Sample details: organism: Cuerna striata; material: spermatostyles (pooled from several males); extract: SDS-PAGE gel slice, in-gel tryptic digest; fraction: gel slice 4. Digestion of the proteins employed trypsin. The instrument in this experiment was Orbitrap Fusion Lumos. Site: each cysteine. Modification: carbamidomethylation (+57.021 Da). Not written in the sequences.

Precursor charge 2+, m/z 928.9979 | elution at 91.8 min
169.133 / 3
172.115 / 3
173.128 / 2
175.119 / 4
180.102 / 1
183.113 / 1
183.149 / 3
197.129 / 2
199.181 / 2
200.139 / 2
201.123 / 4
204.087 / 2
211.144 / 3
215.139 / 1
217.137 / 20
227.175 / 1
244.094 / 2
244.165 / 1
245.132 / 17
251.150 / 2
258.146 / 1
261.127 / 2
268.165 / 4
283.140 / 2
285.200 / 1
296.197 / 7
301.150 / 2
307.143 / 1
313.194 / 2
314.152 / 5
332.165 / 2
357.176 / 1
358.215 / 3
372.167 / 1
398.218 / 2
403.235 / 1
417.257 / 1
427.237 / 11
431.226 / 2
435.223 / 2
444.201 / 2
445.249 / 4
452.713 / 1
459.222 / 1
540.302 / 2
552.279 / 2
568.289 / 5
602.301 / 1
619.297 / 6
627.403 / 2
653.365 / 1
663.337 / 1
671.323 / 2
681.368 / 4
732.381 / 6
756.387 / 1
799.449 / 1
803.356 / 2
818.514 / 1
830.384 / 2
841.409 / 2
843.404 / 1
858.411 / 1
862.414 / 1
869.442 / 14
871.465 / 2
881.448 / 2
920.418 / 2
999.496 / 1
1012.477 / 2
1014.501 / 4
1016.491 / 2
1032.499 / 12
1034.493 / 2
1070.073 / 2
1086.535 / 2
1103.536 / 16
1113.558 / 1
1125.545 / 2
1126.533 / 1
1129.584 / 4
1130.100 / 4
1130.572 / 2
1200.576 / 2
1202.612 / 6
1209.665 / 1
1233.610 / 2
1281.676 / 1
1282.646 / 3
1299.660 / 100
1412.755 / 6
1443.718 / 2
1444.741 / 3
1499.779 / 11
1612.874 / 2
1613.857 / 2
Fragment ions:
175.119,y(1)
619.297,y(5)
732.381,y(6)
869.442,y(7)
1032.499,y(8)
1103.536,y(9)
552.279,y(9)^2
1202.612,y(10)
1299.660,y(11)
1412.755,y(12)
1499.779,y(13)
1612.874,y(14)
245.132,b(2)
358.215,b(3)
445.249,b(4)
1282.646,y(11)-NH3
427.237,b(4)-H2O
217.137,a(2)
417.257,a(4)
169.133,int PV-CO
173.128,int LS-CO
183.113,int LS-H2O
183.149,int LP-CO
197.129,int PV
199.181,int IL-CO
201.123,int LS
211.144,int LP
227.175,int IL
251.150,int HL
268.165,int PVA
372.167,int AYH
431.226,int PVAY
568.289,int PVAYH
681.368,int PVAYHL
Suggested sequence: MILSLPVAYHLCNGIR
Estimated confidence: 99%
Modified residues: only the fixed ones
Share of listed intensity explained: 71%
Bond coverage: 11 of 15
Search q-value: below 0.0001
Neutral mass: 1855.981 Da